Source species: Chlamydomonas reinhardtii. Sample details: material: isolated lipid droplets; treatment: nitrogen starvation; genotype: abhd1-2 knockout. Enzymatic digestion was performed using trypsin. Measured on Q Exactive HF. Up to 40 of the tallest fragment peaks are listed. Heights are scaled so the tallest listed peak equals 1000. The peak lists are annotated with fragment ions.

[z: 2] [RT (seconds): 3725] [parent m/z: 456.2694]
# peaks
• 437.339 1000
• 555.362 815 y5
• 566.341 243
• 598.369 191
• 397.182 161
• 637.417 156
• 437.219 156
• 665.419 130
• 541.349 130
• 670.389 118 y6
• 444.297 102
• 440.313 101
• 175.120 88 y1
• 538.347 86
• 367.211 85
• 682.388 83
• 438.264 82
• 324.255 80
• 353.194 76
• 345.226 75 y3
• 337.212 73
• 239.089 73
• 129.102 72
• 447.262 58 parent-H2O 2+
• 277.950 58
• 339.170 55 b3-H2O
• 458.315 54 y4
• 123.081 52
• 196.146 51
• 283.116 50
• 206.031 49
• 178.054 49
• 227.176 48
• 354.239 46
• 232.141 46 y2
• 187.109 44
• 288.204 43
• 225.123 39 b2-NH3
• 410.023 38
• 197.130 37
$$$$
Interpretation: QLDPLIGR (99%)
Calculated monoisotopic mass: 910.5236 Da | Bonds covered: 6 of 7 | From protein: Clp R domain-containing protein (CHLRE_11g467575v5, A0A2K3D7B7) | Location: 190-197 | Organism: Chlamydomonas reinhardtii | Precursor neutral mass: 910.524 Da